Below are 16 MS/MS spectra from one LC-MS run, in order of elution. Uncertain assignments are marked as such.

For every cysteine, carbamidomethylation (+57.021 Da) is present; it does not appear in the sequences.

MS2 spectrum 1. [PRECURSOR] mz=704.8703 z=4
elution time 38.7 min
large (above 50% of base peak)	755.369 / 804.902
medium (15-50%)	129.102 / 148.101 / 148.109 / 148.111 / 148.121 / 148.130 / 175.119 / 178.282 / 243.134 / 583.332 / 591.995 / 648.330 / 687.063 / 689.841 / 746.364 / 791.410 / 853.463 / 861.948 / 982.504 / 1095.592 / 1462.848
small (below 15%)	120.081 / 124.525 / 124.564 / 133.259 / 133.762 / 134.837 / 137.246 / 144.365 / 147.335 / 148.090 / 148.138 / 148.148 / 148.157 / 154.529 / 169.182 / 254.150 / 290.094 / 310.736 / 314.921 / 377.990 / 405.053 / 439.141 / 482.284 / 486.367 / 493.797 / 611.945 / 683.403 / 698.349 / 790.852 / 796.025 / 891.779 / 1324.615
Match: GTLTHGRDVEIDTNVIIEGNVTLGHR (confidence 90%)
Calculated mass: 2815.4577 Da
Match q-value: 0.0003
Peaks accounted for:
755.369	b14^2
804.902	b15^2
1095.592	y10
853.463	y8
746.364	b14-18^2
982.504	y9
583.332	y5
175.119	y1
689.841	b13-17^2
482.284	y4
698.349	b13^2
254.150	b3-18

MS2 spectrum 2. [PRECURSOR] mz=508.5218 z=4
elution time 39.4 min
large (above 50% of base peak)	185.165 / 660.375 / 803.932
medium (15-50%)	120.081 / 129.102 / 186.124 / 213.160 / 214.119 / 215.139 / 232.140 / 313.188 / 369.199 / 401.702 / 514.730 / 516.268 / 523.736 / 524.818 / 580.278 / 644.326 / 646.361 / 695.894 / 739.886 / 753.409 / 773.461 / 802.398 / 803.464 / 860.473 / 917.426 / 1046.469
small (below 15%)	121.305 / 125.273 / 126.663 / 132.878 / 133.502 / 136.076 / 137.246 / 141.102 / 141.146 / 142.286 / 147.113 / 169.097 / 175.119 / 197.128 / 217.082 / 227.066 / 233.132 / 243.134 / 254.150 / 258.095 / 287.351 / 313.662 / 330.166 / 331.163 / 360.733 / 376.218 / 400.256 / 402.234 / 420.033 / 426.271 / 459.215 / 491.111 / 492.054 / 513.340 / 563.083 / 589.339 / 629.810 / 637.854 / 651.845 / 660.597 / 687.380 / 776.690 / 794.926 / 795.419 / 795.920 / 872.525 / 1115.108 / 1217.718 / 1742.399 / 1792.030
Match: M(+15.99)IKSALLVLEDGTQFHGR (confidence 98%)
Calculated mass: 2030.0619 Da
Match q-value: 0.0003
Peaks accounted for:
660.375	b6
773.461	b7
917.426	y8
514.730	y9-18^2
580.278	y10^2
802.398	y7
516.268	y4
232.140	y2
523.736	y9^2
369.199	y3
644.326	y5
120.081	immonium F
1046.469	y9
401.702	y7^2
459.215	y8^2
233.132	a2
872.525	b8
175.119	y1
400.256	internal-IKSA
197.128	b2-64
629.810	y11^2

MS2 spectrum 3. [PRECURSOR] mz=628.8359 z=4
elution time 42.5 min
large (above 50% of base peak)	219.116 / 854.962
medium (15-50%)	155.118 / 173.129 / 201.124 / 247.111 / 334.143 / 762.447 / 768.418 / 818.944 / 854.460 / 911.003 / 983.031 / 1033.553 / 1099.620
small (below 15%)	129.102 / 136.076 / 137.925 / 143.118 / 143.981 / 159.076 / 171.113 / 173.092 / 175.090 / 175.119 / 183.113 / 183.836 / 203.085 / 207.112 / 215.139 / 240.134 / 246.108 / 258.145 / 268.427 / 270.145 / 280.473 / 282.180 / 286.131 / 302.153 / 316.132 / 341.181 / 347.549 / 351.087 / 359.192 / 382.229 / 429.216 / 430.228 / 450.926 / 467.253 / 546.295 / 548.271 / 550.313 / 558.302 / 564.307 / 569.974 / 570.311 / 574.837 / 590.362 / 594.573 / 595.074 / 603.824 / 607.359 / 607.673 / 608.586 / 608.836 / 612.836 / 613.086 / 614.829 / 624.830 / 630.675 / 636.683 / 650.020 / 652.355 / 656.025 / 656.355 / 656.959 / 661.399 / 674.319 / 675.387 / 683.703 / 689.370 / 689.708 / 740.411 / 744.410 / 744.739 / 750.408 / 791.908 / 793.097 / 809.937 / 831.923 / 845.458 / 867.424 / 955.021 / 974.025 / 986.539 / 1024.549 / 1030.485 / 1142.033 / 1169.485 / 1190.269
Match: M(+15.99)VSLTGSIATGEHIISHTASSIKR (confidence 99%)
Calculated mass: 2511.3115 Da
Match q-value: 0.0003
Peaks accounted for:
219.116	a2
854.962	y16^2 iso1
854.460	y16^2
818.944	y15^2
247.111	b2
983.031	y19^2
1033.553	y20^2
173.129	internal-SL-28
762.447	y7
768.418	y14^2
334.143	b3
201.124	internal-SL
1099.620	y10
911.003	y17^2
175.119	y1
845.458	y16-18^2
661.399	y6
986.539	y9
316.132	b3-18
809.937	y15-18^2
590.362	y5
636.683	y18^3
689.708	y20^3 iso1
258.145	internal-GSI
246.108	internal-TGS
570.311	y16^3 iso1
607.673	y17^3
1024.549	y20-18^2
550.313	y10^2
270.145	b3-64
675.387	y12^2
974.025	y19-18^2
240.134	internal-GSI-18
674.319	b7-18
215.139	internal-LT
173.092	internal-AT
159.076	internal-TG
546.295	y15^3
429.216	b4-18
689.370	y20^3
569.974	y16^3
183.113	b2-64
359.192	internal-SLTG
548.271	b5
612.836	parent-64^4

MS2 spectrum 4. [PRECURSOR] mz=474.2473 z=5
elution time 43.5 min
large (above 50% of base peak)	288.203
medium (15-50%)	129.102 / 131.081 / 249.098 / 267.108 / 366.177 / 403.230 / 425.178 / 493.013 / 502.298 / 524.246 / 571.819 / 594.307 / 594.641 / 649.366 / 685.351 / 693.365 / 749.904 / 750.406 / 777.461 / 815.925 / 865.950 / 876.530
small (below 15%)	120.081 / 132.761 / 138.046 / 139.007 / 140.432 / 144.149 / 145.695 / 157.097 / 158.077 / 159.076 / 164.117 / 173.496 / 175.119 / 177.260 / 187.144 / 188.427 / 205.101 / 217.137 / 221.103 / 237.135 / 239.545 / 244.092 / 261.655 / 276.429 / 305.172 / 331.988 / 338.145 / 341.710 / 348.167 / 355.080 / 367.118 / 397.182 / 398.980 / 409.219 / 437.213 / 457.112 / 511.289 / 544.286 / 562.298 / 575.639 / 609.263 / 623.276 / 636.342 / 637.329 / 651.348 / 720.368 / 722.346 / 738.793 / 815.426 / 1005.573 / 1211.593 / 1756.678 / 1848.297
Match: SAEHVLTMLNEHEVKFVDLR (confidence 99%)
Calculated mass: 2366.2053 Da
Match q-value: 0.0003
Peaks accounted for:
288.203	y2
750.406	y12^2 iso1
131.081	a2
649.366	y5
749.904	y12^2
693.365	y11^2
403.230	y3
425.178	b4
267.108	internal-EH
571.819	y9^2
524.246	b5
249.098	internal-EH-18
502.298	y4
876.530	y7
865.950	y14^2
777.461	y6
366.177	internal-EHV
437.213	internal-AEHV
159.076	b2
175.119	y1
1005.573	y8
348.167	internal-EHV-18
120.081	immonium F
338.145	internal-AEH
637.329	b6
815.426	y13^2
720.368	b7-18
397.182	a4
636.342	y10^2
237.135	internal-HV
244.092	internal-NE

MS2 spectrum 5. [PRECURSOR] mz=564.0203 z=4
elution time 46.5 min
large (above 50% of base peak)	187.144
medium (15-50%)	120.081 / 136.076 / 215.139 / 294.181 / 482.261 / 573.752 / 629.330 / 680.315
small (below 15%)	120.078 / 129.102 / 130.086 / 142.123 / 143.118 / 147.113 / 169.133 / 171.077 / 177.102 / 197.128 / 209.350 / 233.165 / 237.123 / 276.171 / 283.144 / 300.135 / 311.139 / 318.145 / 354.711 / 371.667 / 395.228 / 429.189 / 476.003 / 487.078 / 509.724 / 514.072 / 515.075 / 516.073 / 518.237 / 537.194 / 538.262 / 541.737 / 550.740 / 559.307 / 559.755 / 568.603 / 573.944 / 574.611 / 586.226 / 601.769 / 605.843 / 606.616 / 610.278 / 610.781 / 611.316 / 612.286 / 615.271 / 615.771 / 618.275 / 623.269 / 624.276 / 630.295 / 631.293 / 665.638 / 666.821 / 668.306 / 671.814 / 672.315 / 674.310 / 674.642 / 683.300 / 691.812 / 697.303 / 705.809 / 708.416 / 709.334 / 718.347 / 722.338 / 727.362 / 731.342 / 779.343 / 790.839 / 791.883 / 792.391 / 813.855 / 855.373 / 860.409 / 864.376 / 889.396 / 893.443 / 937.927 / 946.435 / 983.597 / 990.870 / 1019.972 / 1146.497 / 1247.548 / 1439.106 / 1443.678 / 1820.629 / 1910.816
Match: TLFGDHERFEQTYFSTFK (confidence 99%)
Calculated mass: 2252.0538 Da
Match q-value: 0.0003
Peaks accounted for:
187.144	a2
120.081	immonium F
680.315	y16^3
629.330	y5
136.076	immonium Y
215.139	b2
294.181	y2
482.261	y4
147.113	y1
792.391	y6
946.435	y15^2
129.102	y1-18
731.342	b12^2
860.409	y13^2
791.883	y12^2
395.228	y3
631.293	y15^3
130.086	y1-17
722.338	b12-18^2
573.944	y13^3
893.443	y7
727.362	y11^2
718.347	y11-18^2
672.315	b11-18^2 iso1
276.171	y2-18
937.927	y15-17^2
671.814	b11-18^2
197.128	b2-18
311.139	internal-YF
611.316	y5-18
283.144	internal-YF-28
612.286	y14^3
1019.972	y16^2
1443.678	b12-18

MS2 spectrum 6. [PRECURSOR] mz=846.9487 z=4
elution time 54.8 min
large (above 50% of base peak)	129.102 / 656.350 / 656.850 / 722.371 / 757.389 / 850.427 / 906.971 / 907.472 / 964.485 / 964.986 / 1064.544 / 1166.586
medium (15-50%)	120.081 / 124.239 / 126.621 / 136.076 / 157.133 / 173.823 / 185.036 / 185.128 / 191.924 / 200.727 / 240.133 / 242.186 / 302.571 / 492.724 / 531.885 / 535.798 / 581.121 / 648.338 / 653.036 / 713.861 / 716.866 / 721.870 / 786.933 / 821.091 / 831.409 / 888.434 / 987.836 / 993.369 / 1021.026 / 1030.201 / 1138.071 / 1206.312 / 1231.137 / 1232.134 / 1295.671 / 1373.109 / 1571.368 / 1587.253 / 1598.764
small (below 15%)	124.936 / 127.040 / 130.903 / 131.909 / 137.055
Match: ALLKEAGLEKGFSIDLWAMPVQRPYNPNAR (confidence 90%)
Calculated mass: 3383.7813 Da
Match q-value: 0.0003
Peaks accounted for:
757.389	y13^2
850.427	y14^2
907.472	y15^2 iso1
964.986	y16^2 iso1
1166.586	y20^2
1064.544	y18^2
656.850	y11^2 iso1
906.971	y15^2
964.485	y16^2
656.350	y11^2
185.128	b2
242.186	internal-LK
786.933	b15^2
157.133	a2
120.081	immonium F
1021.026	y17^2
721.870	y12^2
136.076	immonium Y
1138.071	y19^2
831.409	y7

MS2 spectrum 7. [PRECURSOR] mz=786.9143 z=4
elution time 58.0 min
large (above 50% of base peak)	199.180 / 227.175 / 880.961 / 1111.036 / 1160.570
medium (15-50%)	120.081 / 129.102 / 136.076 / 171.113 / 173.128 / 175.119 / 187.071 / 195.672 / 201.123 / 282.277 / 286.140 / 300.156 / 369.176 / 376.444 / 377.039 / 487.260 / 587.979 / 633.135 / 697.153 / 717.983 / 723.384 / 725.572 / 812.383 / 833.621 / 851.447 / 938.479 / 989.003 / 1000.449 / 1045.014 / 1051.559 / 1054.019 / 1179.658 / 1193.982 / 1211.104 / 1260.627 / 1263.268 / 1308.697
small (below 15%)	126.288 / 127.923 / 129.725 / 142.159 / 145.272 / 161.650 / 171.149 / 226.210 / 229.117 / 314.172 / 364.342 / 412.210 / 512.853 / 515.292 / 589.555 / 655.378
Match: ILIGEVTVVDESEPFAHEKLSPTLAMYR (confidence 90%)
Calculated mass: 3143.6213 Da
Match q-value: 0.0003
Peaks accounted for:
199.180	a2
880.961	y15^2
227.175	b2
1111.036	y19^2
1160.570	y20^2
1260.627	y22^2
938.479	y8
173.128	internal-VT-28
1051.559	y9
851.447	y7
136.076	immonium Y
201.123	internal-VT
1045.014	y18-17^2
989.003	y17^2
1179.658	y10
300.156	internal-IGE
1308.697	y11
723.384	y12^2
120.081	immonium F
286.140	internal-GEV
187.071	internal-GE
175.119	y1
171.113	internal-IG
229.117	internal-EV
314.172	internal-VVD

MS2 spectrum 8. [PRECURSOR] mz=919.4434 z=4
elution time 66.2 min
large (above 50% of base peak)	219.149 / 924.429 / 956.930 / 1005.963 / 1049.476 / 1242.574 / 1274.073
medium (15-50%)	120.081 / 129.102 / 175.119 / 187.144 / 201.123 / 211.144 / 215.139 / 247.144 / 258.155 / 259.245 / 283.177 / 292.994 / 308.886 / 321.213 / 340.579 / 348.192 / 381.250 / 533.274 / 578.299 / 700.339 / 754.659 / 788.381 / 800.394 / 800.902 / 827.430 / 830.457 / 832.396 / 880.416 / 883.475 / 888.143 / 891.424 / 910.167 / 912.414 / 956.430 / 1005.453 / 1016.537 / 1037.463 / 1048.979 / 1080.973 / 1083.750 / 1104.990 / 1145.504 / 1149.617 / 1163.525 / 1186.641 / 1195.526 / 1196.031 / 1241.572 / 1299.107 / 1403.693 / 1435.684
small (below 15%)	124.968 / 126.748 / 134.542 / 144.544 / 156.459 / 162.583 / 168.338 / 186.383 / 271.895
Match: FVTLEDTPLIGVTQSYSCSLEQISDFRHEM(+15.99)R (confidence 90%)
Calculated mass: 3673.7392 Da
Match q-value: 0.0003
Peaks accounted for:
1049.476	y17-64^2 iso1
219.149	a2
1048.979	y17-64^2
1196.031	y19^2 iso1
1080.973	y17^2
1163.525	y19-64^2
120.081	immonium F
247.144	b2
1037.463	y16^2
800.902	y13-64^2 iso1
175.119	y1
827.430	y6-64
800.394	y13-64^2
348.192	b3
1186.641	b11
912.414	y14^2
880.416	y14-64^2
891.424	y6
381.250	internal-PLIG
1016.537	b9
1195.526	y19^2
1005.453	y16-64^2
258.155	y2-64
832.396	y13^2
788.381	b7-18

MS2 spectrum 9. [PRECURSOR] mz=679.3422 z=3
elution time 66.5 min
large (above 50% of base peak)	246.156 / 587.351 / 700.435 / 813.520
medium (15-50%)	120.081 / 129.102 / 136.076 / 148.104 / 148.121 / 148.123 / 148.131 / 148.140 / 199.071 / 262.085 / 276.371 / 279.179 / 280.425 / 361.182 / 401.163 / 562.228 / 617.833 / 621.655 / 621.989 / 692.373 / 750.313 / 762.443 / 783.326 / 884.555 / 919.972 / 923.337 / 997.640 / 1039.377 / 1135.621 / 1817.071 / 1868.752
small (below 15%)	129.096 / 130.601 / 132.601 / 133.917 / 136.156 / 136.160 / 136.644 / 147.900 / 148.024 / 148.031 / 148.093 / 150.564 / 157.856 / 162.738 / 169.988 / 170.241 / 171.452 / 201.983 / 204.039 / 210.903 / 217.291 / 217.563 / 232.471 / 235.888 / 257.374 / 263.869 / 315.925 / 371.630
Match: NM(+15.99)ATGASTCELAILLIDAR (confidence 99%)
Calculated mass: 2035.0078 Da
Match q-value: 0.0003
Peaks accounted for:
700.435	y6
246.156	y2
813.520	y7
587.351	y5
884.555	y8
997.640	y9
562.228	b6
1039.377	b10
750.313	b8
262.085	b2
361.182	y3

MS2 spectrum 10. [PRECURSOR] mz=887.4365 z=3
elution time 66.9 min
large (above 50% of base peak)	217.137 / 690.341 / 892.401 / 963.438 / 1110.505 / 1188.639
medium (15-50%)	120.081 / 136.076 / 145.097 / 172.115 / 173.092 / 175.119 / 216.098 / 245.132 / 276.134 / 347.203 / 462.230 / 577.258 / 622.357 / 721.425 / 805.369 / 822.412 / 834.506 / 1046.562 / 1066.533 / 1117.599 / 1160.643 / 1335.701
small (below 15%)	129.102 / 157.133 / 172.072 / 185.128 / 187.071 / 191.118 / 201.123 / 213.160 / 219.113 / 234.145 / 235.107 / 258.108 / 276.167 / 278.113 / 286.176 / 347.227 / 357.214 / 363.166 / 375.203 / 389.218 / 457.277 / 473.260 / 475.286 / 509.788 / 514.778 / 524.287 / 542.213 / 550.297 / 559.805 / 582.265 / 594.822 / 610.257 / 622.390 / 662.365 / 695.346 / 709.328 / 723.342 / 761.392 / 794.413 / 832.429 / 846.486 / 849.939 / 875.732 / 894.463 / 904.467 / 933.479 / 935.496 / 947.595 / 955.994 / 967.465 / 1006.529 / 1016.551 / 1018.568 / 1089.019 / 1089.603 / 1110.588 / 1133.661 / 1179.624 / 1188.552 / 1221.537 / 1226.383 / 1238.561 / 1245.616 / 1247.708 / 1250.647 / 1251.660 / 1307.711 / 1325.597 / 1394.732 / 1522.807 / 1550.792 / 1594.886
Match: TALAQYRELAAFSQFASDLDDATR (confidence 99%)
Calculated mass: 2659.2878 Da
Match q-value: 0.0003
Peaks accounted for:
963.438	y9
1188.639	b11
892.401	y8
1110.505	y10
690.341	y6
120.081	immonium F
462.230	y4
347.203	y3
173.092	b2
805.369	y7
216.098	internal-SQ
1117.599	b10
1160.643	a11
136.076	immonium Y
276.134	internal-QF
175.119	y1
577.258	y5
1046.562	b9
1335.701	b12
145.097	a2
1307.711	a12
1089.603	a10
1325.597	y12
286.176	b3
363.166	internal-AQY
1238.561	y11
219.113	internal-AF
191.118	internal-AF-28
594.822	b11^2
1221.537	y11-17
1550.792	b14
933.479	b8
357.214	b4
157.133	internal-AL-28
1522.807	a14
1018.568	a9
514.778	b9-18^2
550.297	b10-18^2
187.071	internal-DA
276.167	y2
235.107	internal-FS
185.128	internal-AL

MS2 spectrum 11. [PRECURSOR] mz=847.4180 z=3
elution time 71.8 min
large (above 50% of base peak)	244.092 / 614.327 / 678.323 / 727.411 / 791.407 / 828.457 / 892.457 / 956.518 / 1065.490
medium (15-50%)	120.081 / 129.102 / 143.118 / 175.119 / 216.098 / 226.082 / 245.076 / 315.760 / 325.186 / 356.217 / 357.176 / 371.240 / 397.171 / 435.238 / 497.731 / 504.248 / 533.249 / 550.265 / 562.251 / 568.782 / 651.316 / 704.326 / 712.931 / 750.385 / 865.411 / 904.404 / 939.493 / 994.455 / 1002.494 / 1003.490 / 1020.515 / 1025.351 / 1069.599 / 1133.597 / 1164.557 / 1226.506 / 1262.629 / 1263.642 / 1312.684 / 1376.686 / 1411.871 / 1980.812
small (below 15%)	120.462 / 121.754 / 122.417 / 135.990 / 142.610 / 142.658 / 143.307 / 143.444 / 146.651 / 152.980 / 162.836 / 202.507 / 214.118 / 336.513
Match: M(+15.99)DKIFVDEAVNELQTIQDM(+15.99)LR (confidence 99%)
Calculated mass: 2539.2298 Da
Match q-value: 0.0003
Peaks accounted for:
892.457	y7
956.518	y8-64
828.457	y7-64
1065.490	b9
678.323	y5
614.327	y5-64
244.092	internal-NE
727.411	y6-64
791.407	y6
533.249	b9^2
1020.515	y8
371.240	y3-64
435.238	y3
175.119	y1
1069.599	y9-64
1164.557	b10
550.265	y4
704.326	b12^2
750.385	b6
216.098	internal-NE-28
497.731	b8^2
1003.490	y8-17
865.411	b7
1312.684	y11-64
1376.686	y11
226.082	internal-NE-18
1133.597	y9
504.248	b4
651.316	b5
357.176	internal-NEL
1263.642	y10 iso1
120.081	immonium F
994.455	b8
245.076	internal-DE
1002.494	y8-18
1262.629	y10
214.118	internal-VN

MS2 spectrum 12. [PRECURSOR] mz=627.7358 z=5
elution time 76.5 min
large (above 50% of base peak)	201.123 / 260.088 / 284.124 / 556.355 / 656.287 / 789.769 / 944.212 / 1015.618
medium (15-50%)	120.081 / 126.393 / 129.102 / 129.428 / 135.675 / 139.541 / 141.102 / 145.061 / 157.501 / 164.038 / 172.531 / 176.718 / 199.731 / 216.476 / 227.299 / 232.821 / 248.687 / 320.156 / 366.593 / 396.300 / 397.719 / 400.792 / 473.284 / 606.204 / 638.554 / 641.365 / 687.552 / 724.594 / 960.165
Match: SGDIDPAIIFHLHDTLGMSVDAINKLLTK (confidence 60%) or none of these (confidence 40%)
Peaks accounted for:
260.088	b3
1015.618	y9
656.287	b7
145.061	b2
129.102	y1-18
120.081	immonium F

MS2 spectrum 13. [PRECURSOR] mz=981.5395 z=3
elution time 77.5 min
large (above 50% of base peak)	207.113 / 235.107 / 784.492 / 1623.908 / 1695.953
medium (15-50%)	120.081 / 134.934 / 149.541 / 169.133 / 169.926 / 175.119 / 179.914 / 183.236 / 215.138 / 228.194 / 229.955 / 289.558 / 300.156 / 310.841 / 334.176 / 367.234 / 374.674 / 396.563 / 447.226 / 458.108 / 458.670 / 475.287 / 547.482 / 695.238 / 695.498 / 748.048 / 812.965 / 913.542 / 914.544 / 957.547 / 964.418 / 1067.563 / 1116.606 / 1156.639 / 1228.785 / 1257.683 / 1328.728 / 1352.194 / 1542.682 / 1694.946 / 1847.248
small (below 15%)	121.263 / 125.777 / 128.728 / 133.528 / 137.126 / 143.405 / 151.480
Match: SFVAQGVDAIFIAPVVATGWEPVLKEAK (confidence 90%)
Calculated mass: 2941.5953 Da
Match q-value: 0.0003
Peaks accounted for:
1623.908	y15
235.107	b2
207.113	a2
784.492	y7
475.287	y4
300.156	internal-DAI
447.226	internal-DAIF
120.081	immonium F
1257.683	y11
1328.728	y12
334.176	b3
1156.639	y10
1694.946	y16
914.544	y8 iso1
913.542	y8
367.234	internal-APVV

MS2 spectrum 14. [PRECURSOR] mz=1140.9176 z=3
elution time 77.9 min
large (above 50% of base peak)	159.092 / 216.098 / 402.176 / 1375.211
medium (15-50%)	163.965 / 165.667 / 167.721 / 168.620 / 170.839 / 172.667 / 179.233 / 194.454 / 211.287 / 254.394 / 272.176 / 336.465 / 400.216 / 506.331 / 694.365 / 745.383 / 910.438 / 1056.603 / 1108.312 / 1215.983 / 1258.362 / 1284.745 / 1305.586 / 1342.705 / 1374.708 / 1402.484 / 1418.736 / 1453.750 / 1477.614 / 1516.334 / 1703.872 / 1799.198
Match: TNWLASPPLVVAYALAGNM(+15.99)NINLASEPIGHDR (confidence 60%) or none of these (confidence 40%)
Peaks accounted for:
216.098	b2
1375.211	y26^2 iso1
159.092	immonium W
402.176	b3
1374.708	y26^2
694.365	y6
1453.750	y28^2
1342.705	y26-64^2
910.438	y8
506.331	internal-PPLVV

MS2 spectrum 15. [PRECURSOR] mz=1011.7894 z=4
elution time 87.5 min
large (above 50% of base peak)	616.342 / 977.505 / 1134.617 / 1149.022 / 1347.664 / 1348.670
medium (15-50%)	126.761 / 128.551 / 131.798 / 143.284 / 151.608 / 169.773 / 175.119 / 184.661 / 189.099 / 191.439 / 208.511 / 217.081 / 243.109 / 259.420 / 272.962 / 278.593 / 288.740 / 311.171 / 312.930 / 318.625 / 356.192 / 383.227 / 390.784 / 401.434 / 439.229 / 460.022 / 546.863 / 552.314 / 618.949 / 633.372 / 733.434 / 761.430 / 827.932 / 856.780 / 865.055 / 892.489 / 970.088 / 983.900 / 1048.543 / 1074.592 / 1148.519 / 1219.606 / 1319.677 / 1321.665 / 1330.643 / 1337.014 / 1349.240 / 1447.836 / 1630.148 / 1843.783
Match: RLVTYQTDANGQPVNQILVEAATDIAKELYLGAVVDR (confidence 90%)
Calculated mass: 4043.1328 Da
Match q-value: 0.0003
Peaks accounted for:
1134.617	y10
977.505	b8
616.342	y6
1348.670	b12 iso1
1347.664	b12
1349.240	y25^2
439.229	internal-QPVN
1319.677	a12
1219.606	b11
243.109	internal-ANG
633.372	b5
175.119	y1
761.430	b6
892.489	y8
1330.643	b12-17
1048.543	b9
356.192	internal-NQI
311.171	internal-PVN
733.434	a6
552.314	internal-PVNQI

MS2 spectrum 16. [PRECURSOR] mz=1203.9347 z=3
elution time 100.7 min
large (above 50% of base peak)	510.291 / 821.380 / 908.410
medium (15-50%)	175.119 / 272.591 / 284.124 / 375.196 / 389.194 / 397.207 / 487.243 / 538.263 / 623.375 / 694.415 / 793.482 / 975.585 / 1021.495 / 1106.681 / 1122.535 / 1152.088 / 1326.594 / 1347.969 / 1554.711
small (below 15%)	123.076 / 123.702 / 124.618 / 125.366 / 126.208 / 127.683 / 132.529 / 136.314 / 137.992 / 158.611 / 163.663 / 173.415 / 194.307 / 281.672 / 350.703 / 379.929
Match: DAPLLIAVTVLTSM(+15.99)EASDLVDLGM(+15.99)TLSPADYAER (confidence 90%)
Calculated mass: 3608.7841 Da
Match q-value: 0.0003
Peaks accounted for:
821.380	y7
908.410	y8
510.291	b5
1326.594	y12
793.482	b8
694.415	b7
397.207	b4
1021.495	y9
975.585	b10-18
538.263	y4
284.124	b3
1122.535	y10
623.375	b6
1106.681	b11
1554.711	y14
375.196	y3
175.119	y1

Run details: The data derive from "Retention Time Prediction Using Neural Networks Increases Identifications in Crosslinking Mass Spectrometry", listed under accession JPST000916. The sample under study is from Escherichia coli. The study develops a neural network (xiRT) to predict chromatographic retention times of crosslinked peptides and uses them to rescore crosslink identifications. Data come from a DSS-crosslinked E. coli lysate separated by SEC, SCX, hSAX and reversed-phase chromatography, and from a crosslinked Fanconi anaemia monoubiquitin ligase complex separated by SCX and reversed phase. Sample details: material: Fanconi anaemia monoubiquitin ligase complex; extract: SCX fractionation; fraction: SCX 25 to 28. Proteolytic enzyme: trypsin. These spectra were measured on Q Exactive.